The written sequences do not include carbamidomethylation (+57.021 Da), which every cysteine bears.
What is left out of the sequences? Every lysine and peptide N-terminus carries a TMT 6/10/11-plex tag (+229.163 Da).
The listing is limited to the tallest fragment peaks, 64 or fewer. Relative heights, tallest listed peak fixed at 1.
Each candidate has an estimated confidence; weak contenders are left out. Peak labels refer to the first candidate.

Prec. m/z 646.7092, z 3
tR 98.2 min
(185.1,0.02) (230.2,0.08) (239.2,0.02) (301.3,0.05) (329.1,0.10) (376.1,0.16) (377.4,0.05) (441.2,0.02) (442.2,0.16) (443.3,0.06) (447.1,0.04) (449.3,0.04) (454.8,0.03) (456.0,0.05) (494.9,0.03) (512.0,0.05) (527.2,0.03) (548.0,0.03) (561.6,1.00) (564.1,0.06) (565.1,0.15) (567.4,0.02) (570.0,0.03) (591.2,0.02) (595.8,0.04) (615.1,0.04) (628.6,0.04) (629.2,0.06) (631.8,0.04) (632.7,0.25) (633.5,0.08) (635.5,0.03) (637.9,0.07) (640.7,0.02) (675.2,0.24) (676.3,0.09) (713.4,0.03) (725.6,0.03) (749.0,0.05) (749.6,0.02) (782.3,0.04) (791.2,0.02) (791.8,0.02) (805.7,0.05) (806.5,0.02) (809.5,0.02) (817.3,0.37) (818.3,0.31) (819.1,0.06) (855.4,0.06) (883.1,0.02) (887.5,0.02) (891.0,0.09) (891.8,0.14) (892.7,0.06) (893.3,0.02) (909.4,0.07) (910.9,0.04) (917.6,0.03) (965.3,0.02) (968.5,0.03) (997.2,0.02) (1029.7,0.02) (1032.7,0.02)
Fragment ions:
m/z 376.1: y1
m/z 675.2: y3
m/z 909.4: y5
m/z 561.6: y7++
m/z 749.0: y10++
m/z 329.1: b1
m/z 442.2: b2
m/z 817.3: b5
m/z 632.7: b9++
m/z 443.3: b2 isotope
m/z 676.3: y3 isotope
Best hit: VIPYDVLPDWLK + a sodium ion in place of a proton (+21.982 Da) (site open) (fairly high, 90%)
From protein: Adiponectin receptor protein 1 (ADIPOR1, Q96A54)
Observed mass: 1937.106 Da

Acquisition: Organism of origin: Homo sapiens. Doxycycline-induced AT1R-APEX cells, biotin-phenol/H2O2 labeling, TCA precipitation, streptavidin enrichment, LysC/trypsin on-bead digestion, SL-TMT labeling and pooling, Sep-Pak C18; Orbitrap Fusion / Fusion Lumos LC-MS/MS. Sample conditions: material: cells (streptavidin-enriched proximity-labeled proteins); genotype: doxycycline-inducible AT1R-APEX overexpression; extract: biotin-streptavidin enrichment; method: TMT multiplexed labeling, Orbitrap. Proteolytic enzyme: trypsin. Fragmentation by CID. Expect fragment mass errors of up to 0.5 m/z.